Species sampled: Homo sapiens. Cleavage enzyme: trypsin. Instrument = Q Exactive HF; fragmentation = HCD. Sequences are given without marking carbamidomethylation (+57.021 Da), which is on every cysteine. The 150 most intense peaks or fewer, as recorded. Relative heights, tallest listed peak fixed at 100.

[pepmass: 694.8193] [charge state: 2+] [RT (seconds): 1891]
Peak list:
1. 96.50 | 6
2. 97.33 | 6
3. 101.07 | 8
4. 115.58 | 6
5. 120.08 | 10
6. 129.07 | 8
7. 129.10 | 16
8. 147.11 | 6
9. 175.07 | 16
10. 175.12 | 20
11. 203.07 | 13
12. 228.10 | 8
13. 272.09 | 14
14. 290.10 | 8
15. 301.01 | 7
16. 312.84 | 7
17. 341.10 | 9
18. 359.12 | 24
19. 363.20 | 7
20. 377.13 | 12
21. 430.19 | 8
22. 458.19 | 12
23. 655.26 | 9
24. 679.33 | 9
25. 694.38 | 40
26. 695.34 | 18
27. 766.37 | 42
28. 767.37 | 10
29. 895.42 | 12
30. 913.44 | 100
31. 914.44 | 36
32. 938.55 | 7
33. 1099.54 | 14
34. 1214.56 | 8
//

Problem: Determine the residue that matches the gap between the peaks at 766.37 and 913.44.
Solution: gap=147.07; residue=phenylalanine (F); residue mass=147.07

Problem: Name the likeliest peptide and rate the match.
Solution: SSDSVFSNTTSTR
ID confidence: very strong

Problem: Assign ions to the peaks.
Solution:
ion	m/z
y1	175.12
y3	363.20
y6	679.33
y7	766.37
y8	913.44
y10	1099.54
y11	1214.56
b2	175.07
b3	290.10
b4	377.13
y8-H2O	895.42
b3-H2O	272.09
b4-H2O	359.12
b5-H2O	458.19
int SD	203.07
F immonium	120.08
y8 isotope	914.44

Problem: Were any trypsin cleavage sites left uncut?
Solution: It has none.

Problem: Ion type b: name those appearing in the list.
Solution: b2, b3 and b4.

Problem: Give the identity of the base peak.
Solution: The ion at m/z 913.44 is y8, corresponding to the last 8 residues (FSNTTSTR), charge 1+.

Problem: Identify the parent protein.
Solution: Isoform 2 of Dystonin (DST, Q03001-8), residues 10 to 22; it is shared, with other genes numbering 2.